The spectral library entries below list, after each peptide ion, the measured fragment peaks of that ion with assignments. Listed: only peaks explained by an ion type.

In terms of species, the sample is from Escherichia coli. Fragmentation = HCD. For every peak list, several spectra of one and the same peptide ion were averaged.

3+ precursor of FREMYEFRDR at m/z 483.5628
102.055 11 imm E
104.053 3 imm M
112.087 10 imm R-NH3
120.081 55 imm F
136.076 32 imm Y
158.092 4 y1-NH3
175.119 43 y1
273.119 3 y2-NH3
287.150 14 b2-NH3
288.648 6 y4-NH3(2+)
290.146 8 y2
297.161 100 y4(2+)
304.177 6 b2
405.224 3 a3
416.192 4 b3-NH3
419.203 5 int. FRD
429.216 7 y3-NH3
433.219 9 b3
477.889 6 p-NH3(3+)
508.734 8 y7(2+)
536.263 4 a4
564.256 18 b4
573.255 14 y8(2+)
576.288 13 y4-NH3
580.269 3 b8(2+)
637.784 10 b9(2+)
642.793 4 y9-NH3(2+)
699.326 5 a5
705.332 6 y5-NH3
727.320 11 b5
Chance of being right: 0.99

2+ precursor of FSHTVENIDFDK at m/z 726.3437
110.072 100 imm H
120.081 45 imm F
129.102 39 y1-H2O
130.086 25 y1-NH3
147.113 46 y1
173.128 7 int. TV-CO
183.112 4 int. TV-H2O
197.103 3 int. SH-CO
201.123 6 int. TV
207.087 6 int. SH-H2O
207.113 12 a2
211.119 3 int. HT-CO
221.103 4 int. HT-H2O
225.098 19 int. SH
228.134 4 int. NI
235.107 10 b2
239.114 21 int. HT
244.092 4 int. EN
244.129 6 y2-H2O
245.113 3 y2-NH3
262.139 38 y2
308.135 3 int. SHT-H2O
326.145 4 int. SHT
354.156 25 b3-H2O
372.166 27 b3
378.129 3 int. DFD
409.208 40 y3
444.208 2 int. TVEN
445.218 2 a4
455.203 11 b4-H2O
472.203 2 int. ENID
473.214 18 b4
524.234 26 y4
544.287 3 a5
554.271 11 b5-H2O
572.282 7 b5
600.287 21 y10-H2O(2+)
609.294 14 y10(2+)
637.318 6 y5
643.804 5 y11-H2O(2+)
652.809 4 y11(2+)
683.313 3 b6-H2O
701.323 6 b6
717.338 5 p-H2O(2+)
751.361 13 y6
797.355 4 b7-H2O
815.367 8 b7
862.391 4 y7-H2O
880.404 20 y7
910.439 2 b8-H2O
928.451 6 b8
979.472 31 y8
1025.466 4 b9-H2O
1043.479 8 b9
1062.509 5 y9-H2O
1080.520 44 y9
1217.581 5 y10
Chance of being right: 0.99

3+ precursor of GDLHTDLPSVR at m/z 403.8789
110.072 42 imm H
112.087 9 imm R-NH3
145.061 9 a2
158.093 24 y1-NH3
173.056 8 b2
175.119 100 y1
229.640 35 y4(2+)
274.188 6 y2
361.220 50 y3
395.205 6 a4
423.200 9 b4
440.262 10 y4-H2O
441.246 7 y4-NH3
458.273 77 y4
621.264 11 b6-H2O
639.275 27 b6
Chance of being right: 0.99